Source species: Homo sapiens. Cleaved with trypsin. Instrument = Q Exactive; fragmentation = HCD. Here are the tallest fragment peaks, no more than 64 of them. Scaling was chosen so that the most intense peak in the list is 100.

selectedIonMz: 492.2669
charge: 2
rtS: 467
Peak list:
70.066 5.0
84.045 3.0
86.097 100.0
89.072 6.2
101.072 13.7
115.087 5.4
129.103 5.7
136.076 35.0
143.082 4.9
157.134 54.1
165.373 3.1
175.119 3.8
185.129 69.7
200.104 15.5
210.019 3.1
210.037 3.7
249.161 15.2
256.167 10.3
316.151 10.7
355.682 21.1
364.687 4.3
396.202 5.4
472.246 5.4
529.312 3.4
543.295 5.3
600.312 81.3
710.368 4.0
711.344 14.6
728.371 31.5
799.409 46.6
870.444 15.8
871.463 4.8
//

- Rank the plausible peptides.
  LAAQGARPEA (prob. 99%)

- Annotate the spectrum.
  70.066 (immonium P), 84.045 (immonium E-H2O), 86.097 (immonium L/I), 101.072 (immonium Q), 115.087 (internal AA-CO), 143.082 (internal AA), 157.134 (a2), 185.129 (b2), 200.104 (internal AQ), 256.167 (b3), 316.151 (y3), 355.682 (y7-H2O 2+), 364.687 (y7 2+), 543.295 (y5), 600.312 (y6), 711.344 (y7-NH3), 728.371 (y7), 799.409 (y8), 870.444 (y9)

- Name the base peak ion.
  That peak, m/z 86.097, is immonium L/I: the immonium ion of leucine or isoleucine.

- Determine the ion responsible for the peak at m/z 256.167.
  The ion b3 accounts for m/z 256.167: the first 3 residues (LAA), charge 1+.